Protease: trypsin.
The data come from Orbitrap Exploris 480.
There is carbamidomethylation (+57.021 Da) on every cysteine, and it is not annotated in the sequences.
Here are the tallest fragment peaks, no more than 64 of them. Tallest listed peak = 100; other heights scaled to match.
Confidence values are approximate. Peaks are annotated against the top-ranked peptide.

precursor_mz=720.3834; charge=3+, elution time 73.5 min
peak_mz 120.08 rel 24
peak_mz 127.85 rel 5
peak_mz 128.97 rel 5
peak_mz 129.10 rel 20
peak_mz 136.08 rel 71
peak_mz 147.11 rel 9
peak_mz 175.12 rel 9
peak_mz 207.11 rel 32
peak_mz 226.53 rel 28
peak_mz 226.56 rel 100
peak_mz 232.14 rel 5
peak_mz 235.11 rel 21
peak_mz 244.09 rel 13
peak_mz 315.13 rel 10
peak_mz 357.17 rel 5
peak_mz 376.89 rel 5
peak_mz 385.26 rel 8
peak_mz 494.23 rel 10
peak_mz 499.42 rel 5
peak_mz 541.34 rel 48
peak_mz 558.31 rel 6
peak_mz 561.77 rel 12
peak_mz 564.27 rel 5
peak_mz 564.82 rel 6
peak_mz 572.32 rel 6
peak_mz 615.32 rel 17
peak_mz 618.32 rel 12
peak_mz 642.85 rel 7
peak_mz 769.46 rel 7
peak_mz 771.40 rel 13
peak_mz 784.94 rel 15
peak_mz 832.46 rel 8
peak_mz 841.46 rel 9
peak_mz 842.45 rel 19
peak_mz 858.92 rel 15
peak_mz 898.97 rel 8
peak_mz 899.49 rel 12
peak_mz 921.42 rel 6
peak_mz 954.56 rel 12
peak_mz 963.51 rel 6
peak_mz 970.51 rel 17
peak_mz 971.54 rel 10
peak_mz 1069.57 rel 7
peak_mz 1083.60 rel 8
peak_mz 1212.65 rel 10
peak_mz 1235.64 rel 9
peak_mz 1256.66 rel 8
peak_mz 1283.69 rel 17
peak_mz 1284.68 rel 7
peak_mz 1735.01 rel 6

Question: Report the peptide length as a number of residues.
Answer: 20 residues long.

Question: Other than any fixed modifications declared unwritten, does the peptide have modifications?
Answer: No, none.

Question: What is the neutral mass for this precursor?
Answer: With 1.00728 as the proton mass, (m/z − 1.00728) × 3 = 2158.128 Da.

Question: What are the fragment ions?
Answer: {"immonium Y": 136.08, "y1": 175.12, "a2": 207.11, "y2": 232.14, "b2": 235.11, "int(AQD)": 315.13, "int(QDL)": 357.17, "y5": 541.34, "y7": 769.46, "y15++": 784.94, "y16-H2O++": 832.46, "y16++": 841.46, "y17++": 898.97, "y9": 954.56, "y10": 1083.60, "y11": 1212.65, "y12": 1283.69}

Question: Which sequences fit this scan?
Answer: YAQDLTALAEEGKLDPVIGR
Certainty: 99%

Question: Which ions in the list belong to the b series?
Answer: b2.

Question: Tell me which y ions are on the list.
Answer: y1, y2, y5, y7, y9, y10, y11, y12, y15, y16 and y17.